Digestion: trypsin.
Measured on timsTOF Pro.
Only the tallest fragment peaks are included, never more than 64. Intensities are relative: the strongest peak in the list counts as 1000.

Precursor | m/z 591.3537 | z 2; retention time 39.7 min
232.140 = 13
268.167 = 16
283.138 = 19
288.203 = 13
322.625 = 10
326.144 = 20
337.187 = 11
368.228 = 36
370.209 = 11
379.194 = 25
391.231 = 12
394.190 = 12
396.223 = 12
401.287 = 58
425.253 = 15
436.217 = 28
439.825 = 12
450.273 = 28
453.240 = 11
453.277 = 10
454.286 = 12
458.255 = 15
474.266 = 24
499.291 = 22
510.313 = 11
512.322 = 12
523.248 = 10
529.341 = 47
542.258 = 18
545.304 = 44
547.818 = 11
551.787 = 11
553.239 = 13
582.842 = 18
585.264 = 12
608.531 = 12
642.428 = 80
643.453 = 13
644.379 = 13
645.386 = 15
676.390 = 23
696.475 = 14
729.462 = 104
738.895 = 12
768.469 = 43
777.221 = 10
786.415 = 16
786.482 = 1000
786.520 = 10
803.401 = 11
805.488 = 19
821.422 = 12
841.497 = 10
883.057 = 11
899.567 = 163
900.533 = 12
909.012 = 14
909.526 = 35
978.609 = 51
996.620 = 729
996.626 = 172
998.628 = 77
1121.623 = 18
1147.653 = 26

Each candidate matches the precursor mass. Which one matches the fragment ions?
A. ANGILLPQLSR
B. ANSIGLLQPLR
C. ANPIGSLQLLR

Which one? C, ANPIGSLQLLR. Matching the b and y ions to the spectrum gives 1 for A, 2 for B and 11 for C.

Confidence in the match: 99%
Marked peaks: 288.20 (y2+ +LR); 401.29 (y3+ +L); 529.34 (y4+ +Q); 642.43 (y5+ +L); 729.46 (y6+ +S); 786.48 (y7+ +G); 899.57 (y8+ +I); 996.62 (y9+ +P); 283.14 (b3+ +ANP); 396.22 (b4+ +I); 453.24 (b5+ +G); 512.32 (y4-NH3+); 768.47 (y7-H2O+); 978.61 (y9-H2O+); 379.19 (b4-NH3+); 436.22 (b5-NH3+); 523.25 (b6-NH3+); 368.23 (a4+); 425.25 (a5+); 582.84 (prec-NH3++); 268.17 (internal-PIG)